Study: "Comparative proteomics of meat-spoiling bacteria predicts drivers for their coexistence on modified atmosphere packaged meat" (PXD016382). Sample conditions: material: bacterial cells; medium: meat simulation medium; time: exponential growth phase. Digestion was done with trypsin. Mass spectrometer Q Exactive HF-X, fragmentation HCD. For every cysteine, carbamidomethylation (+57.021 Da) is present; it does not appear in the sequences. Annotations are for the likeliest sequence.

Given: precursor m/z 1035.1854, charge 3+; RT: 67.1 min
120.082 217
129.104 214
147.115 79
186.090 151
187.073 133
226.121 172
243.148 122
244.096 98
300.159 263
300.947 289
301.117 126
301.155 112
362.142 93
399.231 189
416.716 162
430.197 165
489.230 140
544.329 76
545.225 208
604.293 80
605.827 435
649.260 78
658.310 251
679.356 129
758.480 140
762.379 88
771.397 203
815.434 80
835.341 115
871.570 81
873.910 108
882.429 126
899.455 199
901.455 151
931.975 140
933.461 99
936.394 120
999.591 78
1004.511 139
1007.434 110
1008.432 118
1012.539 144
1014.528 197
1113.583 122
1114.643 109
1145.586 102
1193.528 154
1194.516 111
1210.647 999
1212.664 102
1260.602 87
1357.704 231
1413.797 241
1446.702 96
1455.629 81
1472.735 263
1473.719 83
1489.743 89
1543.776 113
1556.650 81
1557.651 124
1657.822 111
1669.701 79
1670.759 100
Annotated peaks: 120.082 Imm-F; 129.104 y1-H2O; 147.115 y1; 186.090 int. NA; 187.073 int. DA; 226.121 b2-NH3; 243.148 b2; 300.159 int. DAL; 301.117 int. NAD; 301.155 y3; 430.197 y4; 545.225 y5; 605.827 y11++; 658.310 y6; 679.356 y12++; 771.397 y7; 873.910 b16++; 882.429 y8-NH3; 899.455 y8; 901.455 b8; 1012.539 y9; 1014.528 b9; 1113.583 y10; 1145.586 b10; 1210.647 y11; 1260.602 b11; 1357.704 y12; 1446.702 b13; 1472.735 y13; 1543.776 y14; 1657.822 y15
Putative peptide: NKPIDFDALMDSVNADFPTIQILDED(-h2o)GK, favoured / NKPIDFDALMDSVNADFPTIQILDE(-h2o)DGK, outside chance
Protein match: Pyruvate dehydrogenase E1 component subunit alpha (pdhA, A0AAW9K911)
Protein positions: 6-33
Species: Carnobacterium maltaromaticum